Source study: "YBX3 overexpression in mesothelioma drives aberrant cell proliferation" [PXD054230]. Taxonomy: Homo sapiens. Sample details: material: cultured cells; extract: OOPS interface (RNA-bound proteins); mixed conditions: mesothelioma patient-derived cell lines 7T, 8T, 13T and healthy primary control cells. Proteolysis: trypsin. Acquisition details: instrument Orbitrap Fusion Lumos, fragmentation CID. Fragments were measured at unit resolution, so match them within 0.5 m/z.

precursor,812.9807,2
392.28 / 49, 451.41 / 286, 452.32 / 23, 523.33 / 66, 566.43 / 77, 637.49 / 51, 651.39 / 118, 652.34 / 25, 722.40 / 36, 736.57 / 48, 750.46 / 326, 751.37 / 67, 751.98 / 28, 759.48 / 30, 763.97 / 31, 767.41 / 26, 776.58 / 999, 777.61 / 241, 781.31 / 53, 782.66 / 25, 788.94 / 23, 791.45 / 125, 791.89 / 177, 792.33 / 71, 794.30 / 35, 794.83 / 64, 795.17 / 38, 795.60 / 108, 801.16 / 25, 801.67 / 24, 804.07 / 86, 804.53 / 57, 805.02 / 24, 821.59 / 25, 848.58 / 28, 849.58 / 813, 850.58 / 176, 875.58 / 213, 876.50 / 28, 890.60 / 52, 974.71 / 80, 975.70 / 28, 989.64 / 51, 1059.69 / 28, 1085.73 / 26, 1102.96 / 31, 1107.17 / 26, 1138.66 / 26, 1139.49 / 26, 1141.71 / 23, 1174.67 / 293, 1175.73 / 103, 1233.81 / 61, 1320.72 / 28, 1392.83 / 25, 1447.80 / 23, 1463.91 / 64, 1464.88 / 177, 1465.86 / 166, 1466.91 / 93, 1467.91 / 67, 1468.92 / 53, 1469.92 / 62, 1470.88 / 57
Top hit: [TMTpro]-SMQVVPLDK[TMTpro] [firm]
Chemical formula: C60[13C]14H127N13[15N]4O20S | Error: -2.9 ppm | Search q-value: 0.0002 | Neutral mass: 1623.947 Da
Fragment matches:
392.28 / 49 b1, 451.41 / 286 y1, 452.32 / 23 y1 M+1, 523.33 / 66 b2, 566.43 / 77 y2, 637.49 / 51 ?, 651.39 / 118 b3, 652.34 / 25 b3 M+1, 722.40 / 36 ?, 736.57 / 48 ?, 750.46 / 326 b4, 751.37 / 67 b4 M+1, 751.98 / 28 ?, 759.48 / 30 y4-NH3, 763.97 / 31 ?, 767.41 / 26 ?, 776.58 / 999 y4, 777.61 / 241 y4 M+1, 781.31 / 53 ?, 782.66 / 25 ?, 788.94 / 23 ?, 791.45 / 125 ?, 791.89 / 177 ?, 792.33 / 71 ?, 794.30 / 35 ?, 794.83 / 64 ?, 795.17 / 38 ?, 795.60 / 108 ?, 801.16 / 25 ?, 801.67 / 24 ?, 804.07 / 86 precursor-H2O++, 804.53 / 57 ?, 805.02 / 24 ?, 821.59 / 25 a5, 848.58 / 28 ?, 849.58 / 813 b5, 850.58 / 176 b5 M+1, 875.58 / 213 y5, 876.50 / 28 y5 M+1, 890.60 / 52 ?, 974.71 / 80 y6, 975.70 / 28 y6 M+1, 989.64 / 51 ?, 1059.69 / 28 b7, 1085.73 / 26 y7-NH3, 1102.96 / 31 ?, 1107.17 / 26 ?, 1138.66 / 26 ?, 1139.49 / 26 ?, 1141.71 / 23 ?, 1174.67 / 293 b8, 1175.73 / 103 b8 M+1, 1233.81 / 61 y8, 1320.72 / 28 ?, 1392.83 / 25 ?, 1447.80 / 23 ?, 1463.91 / 64 ?, 1464.88 / 177 ?, 1465.86 / 166 ?, 1466.91 / 93 ?, 1467.91 / 67 ?, 1468.92 / 53 ?, 1469.92 / 62 ?, 1470.88 / 57 ?